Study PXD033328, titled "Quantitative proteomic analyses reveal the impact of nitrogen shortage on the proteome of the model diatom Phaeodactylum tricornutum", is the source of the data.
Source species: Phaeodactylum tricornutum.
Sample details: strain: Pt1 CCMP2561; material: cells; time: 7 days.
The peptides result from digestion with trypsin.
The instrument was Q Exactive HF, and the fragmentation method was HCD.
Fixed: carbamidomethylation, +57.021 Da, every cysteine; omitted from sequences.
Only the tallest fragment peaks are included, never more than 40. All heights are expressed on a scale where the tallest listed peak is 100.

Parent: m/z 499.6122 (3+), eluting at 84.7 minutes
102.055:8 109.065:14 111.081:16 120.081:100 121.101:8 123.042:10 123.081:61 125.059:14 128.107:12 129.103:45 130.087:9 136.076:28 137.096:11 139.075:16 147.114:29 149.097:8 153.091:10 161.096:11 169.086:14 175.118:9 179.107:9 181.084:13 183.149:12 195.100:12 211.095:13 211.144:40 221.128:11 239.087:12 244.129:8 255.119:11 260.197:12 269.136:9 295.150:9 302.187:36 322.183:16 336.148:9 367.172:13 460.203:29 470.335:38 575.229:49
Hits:
1) DKTDDPLELPLLK	99%
Formula: C67H113N15O23; Calculated mass: 1495.8134 Da; Share of listed intensity explained: 29%; Bonds covered: 6 of 12; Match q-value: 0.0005; Source protein: Uncharacterized protein (PTTT1_LOCUS37739, A0A8J9T1S9); Taxon: Phaeodactylum tricornutum; Order not fixed by the main ion series: D1-K2, T3-D4, P6-L9, P10-L11
Fragment ions: 102.055 Imm-E; 129.103 y1-H2O; 130.087 y1-NH3; 147.114 y1; 244.129 b2; 260.197 y2; 460.203 b4; 470.335 y4; 575.229 b5